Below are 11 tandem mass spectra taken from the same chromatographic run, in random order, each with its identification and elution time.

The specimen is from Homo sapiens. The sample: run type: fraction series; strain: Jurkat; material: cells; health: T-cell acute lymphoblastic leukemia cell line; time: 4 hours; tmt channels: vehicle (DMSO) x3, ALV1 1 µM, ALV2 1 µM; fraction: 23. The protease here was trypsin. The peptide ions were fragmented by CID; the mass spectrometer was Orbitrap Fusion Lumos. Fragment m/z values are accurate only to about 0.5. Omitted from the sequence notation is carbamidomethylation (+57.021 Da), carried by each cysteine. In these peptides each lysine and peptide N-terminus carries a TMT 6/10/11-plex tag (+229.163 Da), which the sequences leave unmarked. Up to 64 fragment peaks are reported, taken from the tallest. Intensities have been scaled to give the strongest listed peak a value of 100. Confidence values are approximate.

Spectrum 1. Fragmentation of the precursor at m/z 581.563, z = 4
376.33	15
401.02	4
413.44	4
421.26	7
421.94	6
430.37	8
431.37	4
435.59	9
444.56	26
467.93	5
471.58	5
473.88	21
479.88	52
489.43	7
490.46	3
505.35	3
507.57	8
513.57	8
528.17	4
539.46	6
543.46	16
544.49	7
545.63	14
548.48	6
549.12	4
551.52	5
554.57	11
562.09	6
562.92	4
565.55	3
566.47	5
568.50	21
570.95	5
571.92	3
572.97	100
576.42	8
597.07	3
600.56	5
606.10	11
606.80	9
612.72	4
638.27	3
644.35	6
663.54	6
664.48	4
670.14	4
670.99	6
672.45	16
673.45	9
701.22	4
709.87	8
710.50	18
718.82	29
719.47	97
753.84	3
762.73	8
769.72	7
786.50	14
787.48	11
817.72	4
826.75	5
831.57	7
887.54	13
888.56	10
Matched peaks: 376.33 [y1], 489.43 [y2], 576.42 [y3], 663.54 [y4], 606.10 [y9++], 718.82 [y11++], 479.88 [y11+++], 513.57 [y12+++], 430.37 [b2], 543.46 [b3], 672.45 [b4], 786.50 [b5], 887.54 [b6], 762.73 [b12++], 490.46 [y2 isotope], 544.49 [b3 isotope], 664.48 [y4 isotope], 673.45 [b4 isotope]
Sequence: SILENTPESHADHSSLK
P(correct): 99%
RT: 47.4 min

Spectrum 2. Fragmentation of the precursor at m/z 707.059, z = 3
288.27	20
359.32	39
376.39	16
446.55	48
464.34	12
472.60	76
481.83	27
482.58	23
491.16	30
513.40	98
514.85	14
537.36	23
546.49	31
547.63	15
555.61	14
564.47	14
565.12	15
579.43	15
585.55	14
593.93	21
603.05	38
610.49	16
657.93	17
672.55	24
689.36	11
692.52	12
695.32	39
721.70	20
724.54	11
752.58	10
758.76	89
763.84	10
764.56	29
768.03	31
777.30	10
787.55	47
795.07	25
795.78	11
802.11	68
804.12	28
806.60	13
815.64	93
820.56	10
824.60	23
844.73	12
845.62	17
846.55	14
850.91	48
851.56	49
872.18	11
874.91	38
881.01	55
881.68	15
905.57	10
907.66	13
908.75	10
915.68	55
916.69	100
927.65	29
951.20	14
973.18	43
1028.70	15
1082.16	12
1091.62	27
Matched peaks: 288.27 [y2], 359.32 [y3], 585.55 [y5], 672.55 [y6], 787.55 [y7], 915.68 [y8], 1028.70 [y9], 514.85 [y9++], 579.43 [y10++], 804.12 [y15++], 513.40 [b3], 610.49 [b4], 905.57 [b7], 1091.62 [b9], 546.49 [b9++], 603.05 [b10++], 724.54 [b12++], 768.03 [b13++], 824.60 [b14++], 881.01 [b15++], 916.69 [b16++], 973.18 [b17++], 537.36 [b9-H2O++], 593.93 [b10-H2O++], 815.64 [b14-H2O++], 872.18 [b15-H2O++], 907.66 [b16-H2O++]
Sequence: GPEPPPTGELQDSILALR
P(correct): 99%
RT: 160.5 min

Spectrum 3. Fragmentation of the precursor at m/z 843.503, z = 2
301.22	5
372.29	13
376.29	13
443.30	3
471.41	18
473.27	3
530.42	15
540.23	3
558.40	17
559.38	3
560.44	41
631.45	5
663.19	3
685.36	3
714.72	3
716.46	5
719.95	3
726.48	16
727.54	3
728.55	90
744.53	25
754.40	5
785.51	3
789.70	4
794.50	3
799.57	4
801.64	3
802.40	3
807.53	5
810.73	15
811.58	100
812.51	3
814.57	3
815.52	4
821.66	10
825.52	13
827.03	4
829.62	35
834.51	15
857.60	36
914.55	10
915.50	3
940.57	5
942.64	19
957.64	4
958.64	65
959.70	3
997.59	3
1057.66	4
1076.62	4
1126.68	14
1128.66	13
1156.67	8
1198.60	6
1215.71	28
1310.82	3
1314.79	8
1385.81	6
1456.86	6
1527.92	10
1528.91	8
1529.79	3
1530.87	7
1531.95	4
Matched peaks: 376.29 [y1], 560.44 [y3], 631.45 [y4], 728.55 [y5], 829.62 [y6], 942.64 [y7], 1128.66 [y8], 1215.71 [y9], 1314.79 [y10], 1385.81 [y11], 301.22 [b1], 372.29 [b2], 471.41 [b3], 558.40 [b4], 744.53 [b5], 857.60 [b6], 958.64 [b7], 1126.68 [b9], 1310.82 [b11], 811.58 [y6-H2O], 726.48 [b5-H2O], 940.57 [b7-H2O], 443.30 [a3], 530.42 [a4], 716.46 [a5], 834.51 [prec-H2O++], 559.38 [b4 isotope], 727.54 [b5-H2O isotope], 959.70 [b7 isotope]
Sequence: AAVSWLTPAPSK
P(correct): 99%
RT: 115.3 min

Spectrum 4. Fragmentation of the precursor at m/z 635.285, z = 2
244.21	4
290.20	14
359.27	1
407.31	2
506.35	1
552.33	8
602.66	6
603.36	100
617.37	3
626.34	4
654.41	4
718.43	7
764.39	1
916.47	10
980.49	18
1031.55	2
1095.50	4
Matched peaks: 290.20 [y2], 552.33 [y4], 764.39 [y6], 359.27 [b1], 506.35 [b2], 603.36 [b3], 718.43 [b4], 980.49 [b6], 1095.50 [b7], 626.34 [prec-H2O++]
Sequence: EM(ox)PDFDDR
P(correct): 99%
RT: 25.3 min

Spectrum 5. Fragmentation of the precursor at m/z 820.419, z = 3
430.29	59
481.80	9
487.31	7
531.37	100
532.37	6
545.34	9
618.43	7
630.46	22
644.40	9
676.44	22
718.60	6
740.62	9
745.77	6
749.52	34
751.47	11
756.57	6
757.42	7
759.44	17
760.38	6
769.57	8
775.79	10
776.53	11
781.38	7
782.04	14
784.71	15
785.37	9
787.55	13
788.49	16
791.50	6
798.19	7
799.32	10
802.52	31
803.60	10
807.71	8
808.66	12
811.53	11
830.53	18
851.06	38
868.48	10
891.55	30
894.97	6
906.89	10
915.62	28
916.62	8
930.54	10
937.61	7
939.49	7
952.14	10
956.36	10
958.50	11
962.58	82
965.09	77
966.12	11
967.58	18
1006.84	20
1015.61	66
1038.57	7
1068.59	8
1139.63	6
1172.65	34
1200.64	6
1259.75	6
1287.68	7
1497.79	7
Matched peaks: 430.29 [y4], 531.37 [y5], 630.46 [y6], 759.44 [y7], 830.53 [y8], 1200.64 [y11], 1287.68 [y12], 644.40 [y12++], 1497.79 [y14], 749.52 [y14++], 785.37 [y15++], 545.34 [b3], 676.44 [b4], 891.55 [b6], 962.58 [b7], 481.80 [b7++], 1172.65 [b9], 1259.75 [b10], 751.47 [b12++], 851.06 [b14++], 915.62 [b15++], 965.09 [b16++], 1015.61 [b17++], 1068.59 [y10-H2O], 740.62 [y14-H2O++], 532.37 [y5 isotope], 760.38 [y7 isotope]
Sequence: DSLMSQAPISNQQAEVTPTGR
P(correct): 99%
RT: 84.5 min

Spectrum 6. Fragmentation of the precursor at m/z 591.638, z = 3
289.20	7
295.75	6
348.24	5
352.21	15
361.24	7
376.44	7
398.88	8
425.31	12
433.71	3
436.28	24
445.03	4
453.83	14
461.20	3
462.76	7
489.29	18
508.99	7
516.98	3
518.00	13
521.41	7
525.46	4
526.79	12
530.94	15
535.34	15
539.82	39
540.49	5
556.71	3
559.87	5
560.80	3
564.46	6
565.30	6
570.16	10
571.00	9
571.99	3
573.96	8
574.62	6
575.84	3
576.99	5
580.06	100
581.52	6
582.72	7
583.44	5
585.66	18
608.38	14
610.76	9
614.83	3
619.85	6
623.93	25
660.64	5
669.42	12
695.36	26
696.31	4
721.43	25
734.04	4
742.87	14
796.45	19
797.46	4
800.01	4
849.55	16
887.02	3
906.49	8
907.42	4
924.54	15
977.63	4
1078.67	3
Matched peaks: 289.20 [y2], 436.28 [y3], 535.34 [y4], 695.36 [y5], 348.24 [y5++], 796.45 [y6], 398.88 [y6++], 924.54 [y7], 462.76 [y7++], 526.79 [y8++], 583.44 [y9++], 521.41 [b2], 608.38 [b3], 721.43 [b4], 849.55 [b5], 425.31 [b5++], 977.63 [b6], 489.29 [b6++], 1078.67 [b7], 539.82 [b7++], 619.85 [b8++], 669.42 [b9++], 742.87 [b10++], 800.01 [b11++], 906.49 [y7-H2O], 453.83 [y7-H2O++], 518.00 [y8-H2O++], 530.94 [b7-H2O++], 610.76 [b8-H2O++], 585.66 [prec-H2O+++], 696.31 [y5 isotope], 797.46 [y6 isotope]
Sequence: QYSLQQTCVFNR
P(correct): 99%
RT: 77.2 min

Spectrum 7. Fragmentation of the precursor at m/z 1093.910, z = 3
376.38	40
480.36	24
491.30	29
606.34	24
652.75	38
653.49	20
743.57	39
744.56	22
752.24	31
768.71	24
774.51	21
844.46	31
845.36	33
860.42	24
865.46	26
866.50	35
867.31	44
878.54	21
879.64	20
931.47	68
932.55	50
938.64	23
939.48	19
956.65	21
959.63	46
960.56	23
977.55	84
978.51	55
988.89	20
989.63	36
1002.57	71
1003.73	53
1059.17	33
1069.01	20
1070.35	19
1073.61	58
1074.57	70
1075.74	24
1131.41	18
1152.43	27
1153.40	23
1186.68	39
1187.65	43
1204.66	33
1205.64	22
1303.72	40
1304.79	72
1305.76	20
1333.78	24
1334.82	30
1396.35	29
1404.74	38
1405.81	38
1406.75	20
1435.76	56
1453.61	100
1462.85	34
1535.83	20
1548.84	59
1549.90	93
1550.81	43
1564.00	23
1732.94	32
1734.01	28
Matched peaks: 376.38 [y1], 491.30 [y2], 606.34 [y3], 743.57 [y4], 844.46 [y5], 931.47 [y6], 1002.57 [y7], 1073.61 [y8], 1186.68 [y9], 1333.78 [y10], 1535.83 [y12], 866.50 [y14++], 938.64 [y16++], 988.89 [y17++], 1152.43 [y20++], 878.54 [b7], 977.55 [b8], 1204.66 [b10], 1303.72 [b11], 1404.74 [b12], 1548.84 [b14], 774.51 [b6-NH3], 860.42 [b7-H2O], 1187.65 [b10-NH3], 768.71 [y20+++ or y12++], 744.56 [y4 isotope], 932.55 [y6 isotope], 978.51 [b8 isotope], 1003.73 [y7 isotope], 1205.64 [b10 isotope], 1405.81 [b12 isotope]
Sequence: NASTSTSVINVTGSPVTTFLAASTHDDK
P(correct): 99%
RT: 181.8 min

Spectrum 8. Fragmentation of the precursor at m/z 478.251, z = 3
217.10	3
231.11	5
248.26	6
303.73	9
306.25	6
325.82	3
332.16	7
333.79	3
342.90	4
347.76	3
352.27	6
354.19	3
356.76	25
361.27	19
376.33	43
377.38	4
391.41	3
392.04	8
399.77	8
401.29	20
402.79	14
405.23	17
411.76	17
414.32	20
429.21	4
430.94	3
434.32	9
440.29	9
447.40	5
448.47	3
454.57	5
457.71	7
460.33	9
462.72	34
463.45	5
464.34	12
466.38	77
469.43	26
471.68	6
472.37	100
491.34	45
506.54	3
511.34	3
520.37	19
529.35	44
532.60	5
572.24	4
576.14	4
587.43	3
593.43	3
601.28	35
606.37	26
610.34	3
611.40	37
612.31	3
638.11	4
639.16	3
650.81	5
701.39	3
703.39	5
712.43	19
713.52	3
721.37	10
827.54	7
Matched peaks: 376.33 [y1], 491.34 [y2], 606.37 [y3], 303.73 [y3++], 721.37 [y4], 361.27 [y4++], 411.76 [y5++], 464.34 [b2], 611.40 [b3], 712.43 [b4], 356.76 [b4++], 827.54 [b5], 414.32 [b5++], 529.35 [b7++], 402.79 [y5-H2O++], 405.23 [b5-H2O++], 462.72 [b6-H2O++], 520.37 [b7-H2O++], 377.38 [y1 isotope], 612.31 [b3 isotope], 713.52 [b4 isotope]
Sequence: SFFTDDDK
P(correct): 99%
RT: 42.8 min

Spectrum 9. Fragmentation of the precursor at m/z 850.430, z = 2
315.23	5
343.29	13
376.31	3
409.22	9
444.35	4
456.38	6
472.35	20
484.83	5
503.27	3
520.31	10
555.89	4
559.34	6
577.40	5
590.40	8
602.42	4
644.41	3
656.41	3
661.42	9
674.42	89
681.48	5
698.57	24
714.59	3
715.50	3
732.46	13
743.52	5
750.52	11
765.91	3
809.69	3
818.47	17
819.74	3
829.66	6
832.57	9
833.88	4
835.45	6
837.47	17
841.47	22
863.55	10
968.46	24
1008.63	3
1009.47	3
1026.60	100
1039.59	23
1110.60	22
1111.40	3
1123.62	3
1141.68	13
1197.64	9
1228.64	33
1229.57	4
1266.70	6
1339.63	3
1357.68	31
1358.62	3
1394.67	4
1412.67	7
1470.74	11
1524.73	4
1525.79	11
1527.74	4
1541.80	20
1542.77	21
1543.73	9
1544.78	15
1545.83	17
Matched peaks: 503.27 [y4], 590.40 [y5], 661.42 [y6], 732.46 [y7], 863.55 [y8], 1026.60 [y9], 1141.68 [y10], 1228.64 [y11], 1357.68 [y12], 343.29 [b1], 472.35 [b2], 559.34 [b3], 674.42 [b4], 837.47 [b5], 968.46 [b6], 1039.59 [b7], 1110.60 [b8], 1197.64 [b9], 1412.67 [b11], 1525.79 [b12], 644.41 [y6-NH3], 714.59 [y7-H2O], 715.50 [y7-NH3], 1008.63 [y9-H2O], 1123.62 [y10-H2O], 1339.63 [y12-H2O], 656.41 [b4-H2O], 1266.70 [b10-H2O], 1394.67 [b11-H2O], 315.23 [a1], 444.35 [a2], 841.47 [prec-H2O++], 1111.40 [b8 isotope], 1229.57 [y11 isotope], 1358.62 [y12 isotope]
Sequence: LESDYMAASSQLR
P(correct): 99%
RT: 89.9 min

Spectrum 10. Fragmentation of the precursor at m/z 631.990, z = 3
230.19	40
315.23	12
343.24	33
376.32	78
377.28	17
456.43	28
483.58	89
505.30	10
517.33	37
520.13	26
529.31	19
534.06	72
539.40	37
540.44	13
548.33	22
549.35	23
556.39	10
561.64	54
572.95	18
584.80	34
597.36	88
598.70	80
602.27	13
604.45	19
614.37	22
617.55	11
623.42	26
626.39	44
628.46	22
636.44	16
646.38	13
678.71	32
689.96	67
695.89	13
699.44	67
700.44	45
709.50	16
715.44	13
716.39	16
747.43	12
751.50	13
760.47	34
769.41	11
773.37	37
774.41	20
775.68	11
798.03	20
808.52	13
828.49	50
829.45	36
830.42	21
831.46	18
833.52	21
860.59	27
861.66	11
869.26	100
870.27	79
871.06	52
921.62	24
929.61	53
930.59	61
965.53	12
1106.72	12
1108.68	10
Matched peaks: 376.32 [y1], 539.40 [y2], 699.44 [y3], 828.49 [y4], 965.53 [y5], 483.58 [y5++], 561.64 [y7++], 775.68 [y10++], 517.33 [y10+++], 773.37 [b4], 929.61 [b6], 534.06 [b7++], 598.70 [b8++], 678.71 [b9++], 456.43 [b6-H2O++], 377.28 [y1 isotope], 540.44 [y2 isotope], 774.41 [b4 isotope]
Sequence: DIWEGVHECYK
P(correct): 99%
RT: 84.3 min

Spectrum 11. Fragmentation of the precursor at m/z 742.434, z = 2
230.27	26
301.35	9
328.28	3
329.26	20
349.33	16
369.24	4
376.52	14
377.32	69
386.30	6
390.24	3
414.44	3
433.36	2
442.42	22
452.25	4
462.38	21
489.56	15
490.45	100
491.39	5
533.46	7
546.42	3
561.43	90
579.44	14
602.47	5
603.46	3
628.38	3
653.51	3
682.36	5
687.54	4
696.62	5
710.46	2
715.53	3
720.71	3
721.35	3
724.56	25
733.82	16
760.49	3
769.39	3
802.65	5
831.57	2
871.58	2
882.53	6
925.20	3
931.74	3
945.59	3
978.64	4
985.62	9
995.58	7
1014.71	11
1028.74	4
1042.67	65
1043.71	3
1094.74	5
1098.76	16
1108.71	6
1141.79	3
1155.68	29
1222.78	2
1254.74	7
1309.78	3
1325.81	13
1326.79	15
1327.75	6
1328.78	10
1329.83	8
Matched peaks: 386.30 [y3], 760.49 [y6], 831.57 [y7], 945.59 [y8], 1042.67 [y9], 1155.68 [y10], 329.26 [b1], 442.42 [b2], 653.51 [b4], 724.56 [b5], 871.58 [b6], 985.62 [b7], 1098.76 [b8], 1309.78 [b10], 369.24 [y3-NH3], 301.35 [a1], 414.44 [a2], 696.62 [a5], 733.82 [prec-H2O++], 1043.71 [y9 isotope]
Sequence: VLPNAFNIPNR
P(correct): 99%
RT: 110.6 min